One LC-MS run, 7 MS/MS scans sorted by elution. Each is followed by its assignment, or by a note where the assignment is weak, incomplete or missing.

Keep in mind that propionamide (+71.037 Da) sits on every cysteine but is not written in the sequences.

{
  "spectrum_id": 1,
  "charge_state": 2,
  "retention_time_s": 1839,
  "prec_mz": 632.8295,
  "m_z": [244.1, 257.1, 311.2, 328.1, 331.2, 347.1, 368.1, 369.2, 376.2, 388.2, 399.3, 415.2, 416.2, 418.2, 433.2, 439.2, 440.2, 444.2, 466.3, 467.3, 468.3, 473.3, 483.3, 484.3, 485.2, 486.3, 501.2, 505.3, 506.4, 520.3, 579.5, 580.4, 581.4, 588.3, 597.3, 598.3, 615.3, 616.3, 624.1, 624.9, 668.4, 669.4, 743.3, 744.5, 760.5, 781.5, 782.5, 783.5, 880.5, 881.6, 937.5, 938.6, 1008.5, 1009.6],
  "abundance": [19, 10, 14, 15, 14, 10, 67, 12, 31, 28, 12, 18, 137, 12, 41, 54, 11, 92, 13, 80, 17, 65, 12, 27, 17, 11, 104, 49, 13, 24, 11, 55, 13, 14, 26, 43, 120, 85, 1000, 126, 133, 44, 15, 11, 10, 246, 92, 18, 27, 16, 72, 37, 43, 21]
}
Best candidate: QGAAGVIYSAAEK - confident, 99%
Precursor error: -1.2 ppm
Assignments: 505.3 y5+ | 668.4 y6+ | 781.5 y7+ | 880.5 y8+ | 937.5 y9+ | 1008.5 y10+ | 484.3 b6+ | 597.3 b7+ | 368.1 b5-NH3+ | 467.3 b6-NH3+ | 580.4 b7-NH3+ | 624.1 p-H2O++ | 369.2 b5-NH3+ iso1 | 468.3 b6-NH3+ iso1 | 506.4 y5+ iso1 | 581.4 b7-NH3+ iso1 | 669.4 y6+ iso1 | 782.5 y7+ iso1 | 881.6 y8+ iso1 | 938.6 y9+ iso1 | 1009.6 y10+ iso1

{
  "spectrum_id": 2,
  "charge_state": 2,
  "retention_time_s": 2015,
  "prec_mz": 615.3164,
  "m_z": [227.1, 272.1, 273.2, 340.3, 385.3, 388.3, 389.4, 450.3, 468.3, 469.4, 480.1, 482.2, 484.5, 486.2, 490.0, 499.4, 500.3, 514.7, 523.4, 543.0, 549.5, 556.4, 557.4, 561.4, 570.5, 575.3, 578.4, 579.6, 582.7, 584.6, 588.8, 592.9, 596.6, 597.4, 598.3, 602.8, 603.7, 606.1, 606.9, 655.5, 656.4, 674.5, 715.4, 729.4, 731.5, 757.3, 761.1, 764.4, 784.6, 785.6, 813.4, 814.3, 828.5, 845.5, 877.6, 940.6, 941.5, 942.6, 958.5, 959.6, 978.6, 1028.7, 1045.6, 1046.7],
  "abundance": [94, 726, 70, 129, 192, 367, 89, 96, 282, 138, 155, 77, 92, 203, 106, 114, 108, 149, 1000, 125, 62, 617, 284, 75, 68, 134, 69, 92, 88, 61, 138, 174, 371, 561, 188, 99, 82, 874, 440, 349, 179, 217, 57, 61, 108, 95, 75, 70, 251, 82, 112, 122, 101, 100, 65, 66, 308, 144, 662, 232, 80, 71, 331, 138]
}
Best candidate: AISCEVGNLPR - confident, 99%
Precursor error: -4.2 ppm
Assignments: 385.3 y3+ | 499.4 y4+ | 556.4 y5+ | 655.5 y6+ | 784.6 y7+ | 958.5 y8+ | 480.1 y8++ | 1045.6 y9+ | 523.4 y9++ | 575.3 b5+ | 674.5 b6+ | 731.5 b7+ | 845.5 b8+ | 482.2 y4-NH3+ | 1028.7 y9-NH3+ | 828.5 b8-NH3+ | 272.1 y2+ or b3+ | 941.5 b9-NH3+ or y8-NH3+ | 606.1 p-H2O++ | 557.4 y5+ iso1 | 785.6 y7+ iso1 | 959.6 y8+ iso1 | 1046.7 y9+ iso1

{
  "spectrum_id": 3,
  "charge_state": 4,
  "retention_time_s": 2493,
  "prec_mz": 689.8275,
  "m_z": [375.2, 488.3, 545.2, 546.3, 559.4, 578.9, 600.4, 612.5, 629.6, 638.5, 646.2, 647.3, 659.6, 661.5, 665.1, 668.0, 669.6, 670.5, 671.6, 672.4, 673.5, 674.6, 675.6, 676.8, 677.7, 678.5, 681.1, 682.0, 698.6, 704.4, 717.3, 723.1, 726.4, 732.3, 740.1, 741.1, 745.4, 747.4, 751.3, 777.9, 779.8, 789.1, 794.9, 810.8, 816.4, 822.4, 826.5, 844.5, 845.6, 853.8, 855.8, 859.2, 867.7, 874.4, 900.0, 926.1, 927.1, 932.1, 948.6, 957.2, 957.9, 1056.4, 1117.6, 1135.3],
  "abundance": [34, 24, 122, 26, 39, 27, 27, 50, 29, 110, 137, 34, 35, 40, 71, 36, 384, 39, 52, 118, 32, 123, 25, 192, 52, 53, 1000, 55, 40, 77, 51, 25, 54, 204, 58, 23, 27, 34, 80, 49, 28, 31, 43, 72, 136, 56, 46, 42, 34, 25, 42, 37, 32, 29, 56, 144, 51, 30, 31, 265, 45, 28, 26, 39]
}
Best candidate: YEDIKENITMREEM(+15.99)NPTTGIAER - possible, 60%; else YEDIKENITM(+15.99)REEMNPTTGIAER - unlikely, 35%
Assignments (best match): 375.2 y3+ | 488.3 y4+ | 545.2 y5+ | 646.2 y6+ | 747.4 y7+ | 844.5 y8+ | 957.2 b15++ | 638.5 b15+++ | 874.4 b7-H2O+ | 732.3 b18-H2O+++ or b18-NH3+++ | 546.3 y5+ iso1 | 647.3 y6+ iso1

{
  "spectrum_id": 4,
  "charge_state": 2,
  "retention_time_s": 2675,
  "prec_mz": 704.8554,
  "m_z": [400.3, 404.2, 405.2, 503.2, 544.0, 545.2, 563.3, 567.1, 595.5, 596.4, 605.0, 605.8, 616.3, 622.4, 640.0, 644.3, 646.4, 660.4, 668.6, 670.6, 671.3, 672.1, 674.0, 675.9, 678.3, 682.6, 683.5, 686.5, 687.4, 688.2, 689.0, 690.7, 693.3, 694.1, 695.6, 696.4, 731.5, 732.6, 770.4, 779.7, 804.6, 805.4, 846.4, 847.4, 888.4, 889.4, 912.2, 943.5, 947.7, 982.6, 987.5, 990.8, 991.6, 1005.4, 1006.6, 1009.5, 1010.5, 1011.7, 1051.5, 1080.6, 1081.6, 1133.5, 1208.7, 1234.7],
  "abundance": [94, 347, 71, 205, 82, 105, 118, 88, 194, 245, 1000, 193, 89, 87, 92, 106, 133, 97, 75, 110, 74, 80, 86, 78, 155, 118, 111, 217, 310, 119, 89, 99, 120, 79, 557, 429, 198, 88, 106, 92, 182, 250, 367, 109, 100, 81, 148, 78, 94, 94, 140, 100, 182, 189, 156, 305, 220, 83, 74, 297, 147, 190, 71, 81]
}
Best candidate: SIQAYDDLVQTR - confident, 99%
Precursor error: -2.2 ppm
Assignments: 404.2 y3+ | 503.2 y4+ | 616.3 y5+ | 731.5 y6+ | 846.4 y7+ | 1009.5 y8+ | 1080.6 y9+ | 1208.7 y10+ | 605.0 y10++ | 400.3 b4+ | 563.3 b5+ | 678.3 b6+ | 1005.4 b9+ | 1234.7 b11+ | 660.4 b6-H2O+ | 888.4 b8-H2O+ | 987.5 b9-H2O+ | 695.6 p-H2O++ | 405.2 y3+ iso1 | 732.6 y6+ iso1 | 847.4 y7+ iso1 | 1010.5 y8+ iso1 | 1081.6 y9+ iso1

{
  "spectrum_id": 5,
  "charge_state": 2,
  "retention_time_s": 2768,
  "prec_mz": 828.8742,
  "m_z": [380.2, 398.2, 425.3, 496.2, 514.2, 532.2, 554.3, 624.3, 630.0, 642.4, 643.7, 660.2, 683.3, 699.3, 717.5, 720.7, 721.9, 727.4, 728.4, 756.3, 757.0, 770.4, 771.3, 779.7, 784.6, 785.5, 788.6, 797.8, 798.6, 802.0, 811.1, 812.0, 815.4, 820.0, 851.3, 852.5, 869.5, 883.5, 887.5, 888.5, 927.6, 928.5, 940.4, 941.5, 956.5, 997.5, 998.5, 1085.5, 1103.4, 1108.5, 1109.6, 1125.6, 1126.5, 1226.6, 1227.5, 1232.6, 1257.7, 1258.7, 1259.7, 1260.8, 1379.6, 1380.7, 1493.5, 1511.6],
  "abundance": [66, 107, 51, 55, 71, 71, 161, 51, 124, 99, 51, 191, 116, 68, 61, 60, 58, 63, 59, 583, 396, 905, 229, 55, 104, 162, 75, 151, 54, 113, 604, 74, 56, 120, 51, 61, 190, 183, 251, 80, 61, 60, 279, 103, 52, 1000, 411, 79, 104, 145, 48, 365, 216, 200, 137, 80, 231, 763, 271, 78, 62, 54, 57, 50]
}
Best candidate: VDDTTQGGISEEFMK - confident, 99%
Precursor error: -0.6 ppm
Assignments: 425.3 y3+ | 554.3 y4+ | 683.3 y5+ | 770.4 y6+ | 883.5 y7+ | 940.4 y8+ | 997.5 y9+ | 1125.6 y10+ | 1226.6 y11+ | 532.2 b5+ | 660.2 b6+ | 717.5 b7+ | 887.5 b9+ | 1103.4 b11+ | 1232.6 b12+ | 1379.6 b13+ | 1108.5 y10-NH3+ | 514.2 b5-H2O+ | 642.4 b6-H2O+ | 699.3 b7-H2O+ | 756.3 b8-H2O+ | 869.5 b9-H2O+ | 956.5 b10-H2O+ | 1085.5 b11-H2O+ | 820.0 p-H2O++ | 771.3 y6+ iso1 | 888.5 b9+ iso1 | 941.5 y8+ iso1 | 998.5 y9+ iso1 | 1109.6 y10-NH3+ iso1 | 1126.5 y10+ iso1 | 1227.5 y11+ iso1 | 1380.7 b13+ iso1

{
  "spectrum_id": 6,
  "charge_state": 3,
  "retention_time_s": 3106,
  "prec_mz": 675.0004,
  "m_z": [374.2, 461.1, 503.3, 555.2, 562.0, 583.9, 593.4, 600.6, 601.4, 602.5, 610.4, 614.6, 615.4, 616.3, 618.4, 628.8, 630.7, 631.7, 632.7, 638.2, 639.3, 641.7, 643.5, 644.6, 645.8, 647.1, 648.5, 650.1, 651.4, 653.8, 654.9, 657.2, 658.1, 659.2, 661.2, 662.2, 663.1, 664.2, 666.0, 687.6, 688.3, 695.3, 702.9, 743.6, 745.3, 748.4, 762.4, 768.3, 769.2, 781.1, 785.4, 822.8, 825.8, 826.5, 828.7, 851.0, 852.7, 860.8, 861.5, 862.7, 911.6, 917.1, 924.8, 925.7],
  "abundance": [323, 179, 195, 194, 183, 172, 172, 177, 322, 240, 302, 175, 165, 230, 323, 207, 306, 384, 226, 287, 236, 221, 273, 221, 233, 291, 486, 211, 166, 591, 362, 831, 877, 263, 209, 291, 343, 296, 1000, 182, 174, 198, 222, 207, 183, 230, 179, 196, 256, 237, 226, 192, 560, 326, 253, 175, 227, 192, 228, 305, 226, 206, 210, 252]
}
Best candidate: LSVYGLQNEAEAM(+15.99)NLAGAR - probable, 90%
Precursor error: -2.3 ppm
Assignments: 374.2 y4+ | 601.4 y6+ | 748.4 y7+ | 631.7 y12++ | 781.1 y15++ | 862.7 y16++ | 769.2 b14++ | 825.8 b15++

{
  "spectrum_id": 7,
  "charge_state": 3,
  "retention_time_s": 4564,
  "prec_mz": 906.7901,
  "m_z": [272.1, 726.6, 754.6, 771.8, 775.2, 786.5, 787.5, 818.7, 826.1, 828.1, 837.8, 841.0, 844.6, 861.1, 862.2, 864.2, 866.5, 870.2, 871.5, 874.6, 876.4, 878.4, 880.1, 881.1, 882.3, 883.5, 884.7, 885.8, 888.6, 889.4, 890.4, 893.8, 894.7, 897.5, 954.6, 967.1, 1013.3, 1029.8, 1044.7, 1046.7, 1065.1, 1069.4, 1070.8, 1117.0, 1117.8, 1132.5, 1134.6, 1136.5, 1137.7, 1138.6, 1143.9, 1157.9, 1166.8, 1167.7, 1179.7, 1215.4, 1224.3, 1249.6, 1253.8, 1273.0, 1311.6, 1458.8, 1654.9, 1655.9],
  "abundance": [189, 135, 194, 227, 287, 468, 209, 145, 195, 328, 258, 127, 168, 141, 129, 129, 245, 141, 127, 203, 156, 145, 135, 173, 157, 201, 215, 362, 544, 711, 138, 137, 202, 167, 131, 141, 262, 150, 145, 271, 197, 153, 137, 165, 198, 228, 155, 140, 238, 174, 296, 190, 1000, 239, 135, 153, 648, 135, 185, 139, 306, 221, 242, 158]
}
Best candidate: VLLEDAIEADEIFTILM(+15.99)GDQVDPR - probable, 90%
Precursor error: +0.6 ppm
Assignments: 272.1 y2+ | 786.5 y7+ | 1046.7 y9+ | 1132.5 y20++ | 1253.8 y22++ | 754.6 b7+ | 883.5 b8+ | 954.6 b9+ | 1311.6 b12+ | 1458.8 b13+ | 893.8 b16++ | 967.1 b17++ | 1117.0 b20++ | 1166.8 b21++ | 1224.3 b22++ | 1273.0 b23++ | 1654.9 b15-H2O+ | 828.1 b15-H2O++ | 884.7 b16-H2O++ | 1215.4 b22-H2O++ | 787.5 y7+ iso1 | 1655.9 b15-H2O+ iso1

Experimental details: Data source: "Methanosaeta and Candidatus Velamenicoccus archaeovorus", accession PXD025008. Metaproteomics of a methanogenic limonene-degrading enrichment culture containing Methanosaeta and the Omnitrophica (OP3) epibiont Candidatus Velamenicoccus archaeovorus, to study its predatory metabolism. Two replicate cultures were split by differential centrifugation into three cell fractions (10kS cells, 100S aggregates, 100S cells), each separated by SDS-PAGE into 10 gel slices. Sample details: run type: fraction series; organism: Methanosaeta and Candidatus Velamenicoccus archaeovorus (enrichment culture); material: cells; medium: methanogenic medium with limonene as carbon source; fraction: gel slice 01. Digestion was done with trypsin. Tandem mass spectra were obtained on LTQ Orbitrap Velos by means of CID fragmentation. Fragment m/z values are accurate only to about 0.5.